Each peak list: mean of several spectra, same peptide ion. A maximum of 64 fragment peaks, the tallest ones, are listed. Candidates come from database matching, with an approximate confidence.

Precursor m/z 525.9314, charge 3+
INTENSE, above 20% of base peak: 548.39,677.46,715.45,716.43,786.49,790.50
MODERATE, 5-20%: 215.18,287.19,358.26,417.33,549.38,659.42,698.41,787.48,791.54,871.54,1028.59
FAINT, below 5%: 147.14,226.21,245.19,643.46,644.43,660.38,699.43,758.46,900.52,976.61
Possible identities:
1) RETVNDAIEMLER (confidence 99%)
Calculated mass: 1574.7723 Da | Bond coverage: 6 of 12 | Residues the ladder does not order: R1-N5, L11-R13
Fragment matches:
- 287.19: y2-NH3
- 358.26: b6++
- 417.33: y3
- 548.39: y4
- 549.38: y4 iso1
- 659.42: y5-H2O
- 677.46: y5
- 698.41: b6-NH3
- 699.43: b6-NH3 iso1
- 715.45: b6
- 716.43: b6 iso1
- 758.46: a7
- 786.49: b7
- 787.48: b7 iso1
- 790.50: y6
- 791.54: y6 iso1
- 871.54: a8
- 976.61: y8
- 1028.59: b9

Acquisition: Taxon: Zea mays. Precursor fragmentation: HCD. MS2 resolution: low (0.5 m/z tolerance).